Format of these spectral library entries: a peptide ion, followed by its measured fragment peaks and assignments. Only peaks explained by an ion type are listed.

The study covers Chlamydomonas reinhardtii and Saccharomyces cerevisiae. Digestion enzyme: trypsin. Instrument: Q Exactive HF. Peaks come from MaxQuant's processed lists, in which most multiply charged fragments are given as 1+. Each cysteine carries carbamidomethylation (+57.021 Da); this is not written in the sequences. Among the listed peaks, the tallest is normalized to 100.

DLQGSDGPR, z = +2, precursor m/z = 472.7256
70.066:10 <imm P>
84.045:16 <imm Q-17>
86.097:32 <imm L/I>
88.040:4 <a1>
101.071:37 <imm Q>
112.087:8 <imm R-17>
158.092:5 <y1-17>
175.119:25 <y1>
201.124:100 <a2>
211.107:3 <b2-18>
229.118:16 <b2>
255.145:4 <y2-17>
272.170:7 <y2>
312.170:4 <y3-17>
329.193:57 <y3>
444.220:4 <y4>
531.251:4 <y5>
588.274:60 <y6>
698.319:27 <y7-18>
699.306:16 <y7-17>
716.332:26 <y7>
Certainty: 99%